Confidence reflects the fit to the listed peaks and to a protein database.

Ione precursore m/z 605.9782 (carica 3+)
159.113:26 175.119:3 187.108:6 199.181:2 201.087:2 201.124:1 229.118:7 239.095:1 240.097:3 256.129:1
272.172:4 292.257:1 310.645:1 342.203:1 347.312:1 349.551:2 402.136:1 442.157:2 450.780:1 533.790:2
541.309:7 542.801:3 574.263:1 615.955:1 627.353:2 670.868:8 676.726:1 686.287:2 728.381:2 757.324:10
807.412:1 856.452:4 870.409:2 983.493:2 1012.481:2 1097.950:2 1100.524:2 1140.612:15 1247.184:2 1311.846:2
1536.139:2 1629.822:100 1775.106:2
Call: SVSSDSLGPPRPVSTSSR (confidence 90%)
Chemical formula: C74H126N24O29 | Precursor error: +0.3 ppm | Cleavages seen: 6 of 17 | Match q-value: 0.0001 | Source protein: Calmodulin-regulated spectrin-associated protein 3 (Camsap3, Q80VC9) | Protein positions: 429-446 | Precursor neutral mass: 1814.913 Da | Order not fixed by the main ion series: S1-V2, G8-S17
Assignments: 159.11 a2, 175.12 y1, 187.11 b2, 201.12 int. SL, 256.13 b3-H2O, 533.79 y10-NH3²⁺, 627.35 y12²⁺, 670.87 y13²⁺, 728.38 y14²⁺, 1140.61 y11, 1629.82 y16

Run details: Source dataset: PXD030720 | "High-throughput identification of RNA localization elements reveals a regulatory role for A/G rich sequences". Material from Mus musculus was analysed. The sample: material: RNA pull-down eluate from differentiated neuronal cell lysate; extract: desthiobiotinylated RNA affinity purification. The digest was prepared with trypsin. Recorded on Q Exactive HF. Fragments with a clear isotope pattern were recalculated as singly charged ions.